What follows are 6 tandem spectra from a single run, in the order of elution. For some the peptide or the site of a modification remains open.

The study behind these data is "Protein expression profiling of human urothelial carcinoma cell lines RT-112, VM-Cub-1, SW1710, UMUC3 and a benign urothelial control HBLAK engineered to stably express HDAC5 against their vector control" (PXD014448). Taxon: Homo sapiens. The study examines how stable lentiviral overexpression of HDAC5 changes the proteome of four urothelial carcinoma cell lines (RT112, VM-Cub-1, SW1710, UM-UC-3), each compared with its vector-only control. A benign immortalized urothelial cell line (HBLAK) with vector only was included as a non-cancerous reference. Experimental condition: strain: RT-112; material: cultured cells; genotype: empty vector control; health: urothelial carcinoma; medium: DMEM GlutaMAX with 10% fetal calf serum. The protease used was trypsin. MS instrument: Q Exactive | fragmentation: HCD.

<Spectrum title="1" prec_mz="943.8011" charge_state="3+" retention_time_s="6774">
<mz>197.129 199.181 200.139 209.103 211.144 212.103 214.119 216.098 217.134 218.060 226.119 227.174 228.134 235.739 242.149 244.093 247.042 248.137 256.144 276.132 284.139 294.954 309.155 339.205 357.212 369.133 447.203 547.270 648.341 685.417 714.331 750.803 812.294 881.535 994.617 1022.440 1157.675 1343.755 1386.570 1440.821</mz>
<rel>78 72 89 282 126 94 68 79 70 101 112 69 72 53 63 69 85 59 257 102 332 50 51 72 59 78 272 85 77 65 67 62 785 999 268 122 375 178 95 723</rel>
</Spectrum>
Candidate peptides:
  AHC(cam)EENAPLC(cam)GFPWYLPVHFLIR isolated at M+3 (probable)
Modified residues: carbamidomethylation on C3 and carbamidomethylation on C10; Formula: C132H188N34O32S2; Calculated mass: 2825.3570 Da; Share of listed intensity explained: 80%; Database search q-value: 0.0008; Species: Homo sapiens; Measured neutral mass: 2828.381 Da (M+3 peak)
Peak identities: 197.13 -> internal PV; 199.18 -> internal LI-CO; 209.10 -> b2; 211.14 -> internal PL; 216.10 -> internal EN-CO; 218.06 -> internal C(cam)G; 227.17 -> internal LI; 244.09 -> internal EN; 256.14 -> internal PW-CO; 284.14 -> internal PW; 369.13 -> b3; 447.20 -> internal PWY; 685.42 -> y5; 812.29 -> b7; 881.54 -> y7; 994.62 -> y8; 1022.44 -> b9; 1157.68 -> y9; 1343.76 -> y10; 1386.57 -> b12; 1440.82 -> y11

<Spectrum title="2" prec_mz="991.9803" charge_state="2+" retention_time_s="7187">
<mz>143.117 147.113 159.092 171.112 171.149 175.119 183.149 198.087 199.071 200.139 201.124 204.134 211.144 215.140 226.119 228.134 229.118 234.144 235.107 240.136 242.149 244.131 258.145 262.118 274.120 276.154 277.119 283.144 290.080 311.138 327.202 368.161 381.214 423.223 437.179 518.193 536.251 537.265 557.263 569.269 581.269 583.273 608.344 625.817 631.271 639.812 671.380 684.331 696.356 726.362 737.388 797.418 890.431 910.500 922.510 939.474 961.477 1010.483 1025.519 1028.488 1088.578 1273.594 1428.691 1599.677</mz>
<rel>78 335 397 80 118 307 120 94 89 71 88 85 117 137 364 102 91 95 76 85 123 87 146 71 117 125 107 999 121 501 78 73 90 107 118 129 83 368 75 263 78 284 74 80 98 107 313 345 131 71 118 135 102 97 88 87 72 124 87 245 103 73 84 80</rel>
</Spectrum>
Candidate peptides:
  YFGSVC(cam)ELDIIFNFEK isolated at M+2 (confident)
Modified residues: carbamidomethylation on C6; Formula: C93H133N19O27S; Calculated mass: 1979.9339 Da; Share of listed intensity explained: 43%; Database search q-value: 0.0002; Measured neutral mass: 1981.946 Da (M+2 peak)
Peak identities: 147.11 -> y1; 226.12 -> internal GSV-H2O; 244.13 -> internal GSV; 258.15 -> y2-H2O; 276.15 -> y2; 283.14 -> a2; 311.14 -> b2; 368.16 -> b3; 423.22 -> y3; 437.18 -> b4-H2O; 518.19 -> internal C(cam)ELD; 536.25 -> b5-H2O; 537.27 -> y4; 625.82 -> y10-NH3²⁺; 684.33 -> y5; 797.42 -> y6; 910.50 -> y7; 1025.52 -> y8

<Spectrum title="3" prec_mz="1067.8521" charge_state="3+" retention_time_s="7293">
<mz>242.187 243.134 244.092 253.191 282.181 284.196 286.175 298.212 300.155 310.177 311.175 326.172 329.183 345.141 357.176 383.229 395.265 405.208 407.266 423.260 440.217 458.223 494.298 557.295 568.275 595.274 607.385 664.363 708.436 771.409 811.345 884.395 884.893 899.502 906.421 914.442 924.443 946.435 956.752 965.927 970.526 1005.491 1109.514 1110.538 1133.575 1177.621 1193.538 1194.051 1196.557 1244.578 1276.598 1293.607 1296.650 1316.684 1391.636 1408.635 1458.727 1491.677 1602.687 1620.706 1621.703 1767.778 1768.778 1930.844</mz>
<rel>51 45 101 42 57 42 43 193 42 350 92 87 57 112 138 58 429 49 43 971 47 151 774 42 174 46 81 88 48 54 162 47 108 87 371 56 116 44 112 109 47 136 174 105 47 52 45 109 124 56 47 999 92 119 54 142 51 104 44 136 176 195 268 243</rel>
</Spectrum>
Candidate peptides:
  LAIFPDGTHNDTWQC(cam)QGYFTALEQFIK isolated at M+1 (possible)
Measured neutral mass: 3200.534 Da (M+1 peak)
Peak identities: 242.19 -> y2-H2O; 298.21 -> b3; 407.27 -> y3; 664.36 -> y5; 1193.54 -> y19²⁺; 1316.68 -> y11

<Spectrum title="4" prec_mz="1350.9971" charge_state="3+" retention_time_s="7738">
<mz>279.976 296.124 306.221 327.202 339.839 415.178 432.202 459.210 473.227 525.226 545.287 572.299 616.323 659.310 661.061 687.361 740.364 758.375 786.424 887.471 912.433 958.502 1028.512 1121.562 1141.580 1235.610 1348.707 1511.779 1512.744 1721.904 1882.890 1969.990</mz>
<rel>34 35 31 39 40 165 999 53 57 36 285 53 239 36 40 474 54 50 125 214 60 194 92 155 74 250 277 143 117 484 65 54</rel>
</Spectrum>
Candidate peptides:
  VTEELWQAALSTLNPNPTDSC(cam)PLYLNYATVAALPC(cam)R isolated at M+2 (possible)
  VTEELWQAALSTLN(deam)PNPTDSC(cam)PLYLNYATVAALPC(cam)R isolated at M+1 (unlikely)
  VTEELWQAALSTLNPN(deam)PTDSC(cam)PLYLNYATVAALPC(cam)R isolated at M+1 (unlikely)
Species: Homo sapiens; Measured neutral mass: 4049.969 Da (M+2 peak)
Peak identities (best match): 415.18 -> y3-NH3; 432.20 -> y3; 459.21 -> b4; 473.23 -> internal TEEL; 525.23 -> internal PNPTD; 545.29 -> y4; 572.30 -> b5; 616.32 -> y5; 687.36 -> y6; 740.36 -> b6-H2O; 758.38 -> b6; 786.42 -> y7; 887.47 -> y8; 958.50 -> y9; 1028.51 -> b9; 1121.56 -> y10; 1141.58 -> b10; 1235.61 -> y11; 1348.71 -> y12; 1511.78 -> y13; 1721.90 -> y15

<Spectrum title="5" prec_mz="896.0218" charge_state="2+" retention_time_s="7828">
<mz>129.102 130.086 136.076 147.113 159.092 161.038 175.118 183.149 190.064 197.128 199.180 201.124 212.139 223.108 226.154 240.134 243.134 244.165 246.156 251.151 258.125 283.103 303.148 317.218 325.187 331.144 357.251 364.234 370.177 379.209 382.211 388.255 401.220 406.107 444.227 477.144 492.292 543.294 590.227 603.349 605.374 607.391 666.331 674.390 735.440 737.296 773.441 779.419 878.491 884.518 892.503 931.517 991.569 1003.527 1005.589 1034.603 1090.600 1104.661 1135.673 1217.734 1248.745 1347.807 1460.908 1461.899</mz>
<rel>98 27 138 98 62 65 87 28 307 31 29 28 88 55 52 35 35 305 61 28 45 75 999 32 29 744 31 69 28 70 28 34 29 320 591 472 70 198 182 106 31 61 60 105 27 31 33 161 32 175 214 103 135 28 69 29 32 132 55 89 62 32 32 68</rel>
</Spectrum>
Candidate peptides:
  (cam)-C(cam)ILVITWIQHLIPK (likely)
Measured neutral mass: 1790.029 Da
Peak identities: 129.10 -> y1-H2O; 130.09 -> y1-NH3; 147.11 -> y1; 159.09 -> immonium W; 190.06 -> a1; 226.15 -> y2-H2O; 244.17 -> y2; 251.15 -> internal HL; 303.15 -> a2; 331.14 -> b2; 357.25 -> y3; 364.23 -> internal HLI; 379.21 -> internal IQH; 401.22 -> internal ITW; 444.23 -> b3; 492.29 -> internal IQHL; 543.29 -> b4; 607.39 -> y5; 1034.60 -> y8; 1135.67 -> y9; 1248.75 -> y10; 1347.81 -> y11; 1460.91 -> y12

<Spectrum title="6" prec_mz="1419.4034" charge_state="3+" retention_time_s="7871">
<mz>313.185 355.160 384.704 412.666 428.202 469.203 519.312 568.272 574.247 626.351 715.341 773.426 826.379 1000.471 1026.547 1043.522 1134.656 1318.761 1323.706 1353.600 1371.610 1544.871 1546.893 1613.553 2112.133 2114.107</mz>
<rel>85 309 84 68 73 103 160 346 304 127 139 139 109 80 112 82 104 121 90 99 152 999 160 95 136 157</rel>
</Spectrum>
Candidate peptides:
  AQLESWWQDQVPSLSLQFPEQNVPEALQFQLVSTALK isolated at M+1 (possible)
Measured neutral mass: 4255.188 Da (M+1 peak)
Peak identities: 313.19 -> b3; 355.16 -> internal PEQ; 469.20 -> internal PEQN; 519.31 -> y5; 568.27 -> internal PEQNV; 626.35 -> internal PSLSLQ; 715.34 -> b6; 1134.66 -> y10; 1318.76 -> y12; 1353.60 -> b11-H2O; 1371.61 -> b11; 1544.87 -> y14; 2112.13 -> y19